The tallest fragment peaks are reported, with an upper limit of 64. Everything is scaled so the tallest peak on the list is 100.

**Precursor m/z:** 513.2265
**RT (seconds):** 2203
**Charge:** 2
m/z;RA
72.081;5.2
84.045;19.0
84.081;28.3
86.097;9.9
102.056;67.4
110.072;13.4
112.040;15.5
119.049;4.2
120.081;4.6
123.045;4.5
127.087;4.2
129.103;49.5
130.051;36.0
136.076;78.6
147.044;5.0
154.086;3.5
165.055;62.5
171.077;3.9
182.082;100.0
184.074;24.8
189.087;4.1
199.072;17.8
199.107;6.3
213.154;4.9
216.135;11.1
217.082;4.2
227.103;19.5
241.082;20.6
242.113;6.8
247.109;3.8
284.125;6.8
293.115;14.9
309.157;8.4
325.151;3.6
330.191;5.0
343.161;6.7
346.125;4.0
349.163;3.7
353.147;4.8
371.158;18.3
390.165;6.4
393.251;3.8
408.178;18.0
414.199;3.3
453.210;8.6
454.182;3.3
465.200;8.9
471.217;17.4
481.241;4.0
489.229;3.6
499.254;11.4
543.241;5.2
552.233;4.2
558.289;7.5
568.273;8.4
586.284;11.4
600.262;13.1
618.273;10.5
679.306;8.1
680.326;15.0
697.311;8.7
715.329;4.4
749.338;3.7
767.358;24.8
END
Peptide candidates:
1) (+42.01)-SESKSGPEY - 99%
Modifications: acetylation on the N-terminus
Error: +3.4 ppm
Matched intensity: 63%
Bond coverage: 8 of 8
From protein: V-type proton ATPase 16 kDa proteolipid subunit c (ATP6V0C, P27449)
Location: 2-10
Observed mass: 1024.438 Da
Peak labels: 84.05 -> E-18 immonium; 84.08 -> K-17 immonium; 102.06 -> a1; 130.05 -> b1; 136.08 -> Y immonium; 182.08 -> y1; 189.09 -> ES-28 internal; 199.07 -> ES-18 internal; 199.11 -> PE-28 internal; 216.14 -> SK internal; 217.08 -> ES internal; 227.10 -> PE internal; 241.08 -> b2-18; 242.11 -> SGP internal; 284.13 -> GPE internal; 293.12 -> y2-18; 346.13 -> b3; 349.16 -> b7-18(2+); 371.16 -> SGPE internal; 390.17 -> y3-18; 408.18 -> y3; 465.20 -> y4; 543.24 -> b5-18; 552.23 -> y5; 600.26 -> b6-18; 618.27 -> b6; 680.33 -> y6; 697.31 -> b7-18; 715.33 -> b7; 767.36 -> y7

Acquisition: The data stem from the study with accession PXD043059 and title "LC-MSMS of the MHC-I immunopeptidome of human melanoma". Source species: Homo sapiens. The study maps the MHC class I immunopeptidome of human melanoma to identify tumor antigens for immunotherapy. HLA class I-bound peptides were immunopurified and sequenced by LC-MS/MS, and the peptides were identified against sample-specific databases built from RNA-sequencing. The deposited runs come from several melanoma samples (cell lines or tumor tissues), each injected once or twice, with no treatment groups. Sample details: extract: MHC class I immunoprecipitated peptides. The samples were not digested with a protease. Data acquired on orbitrap.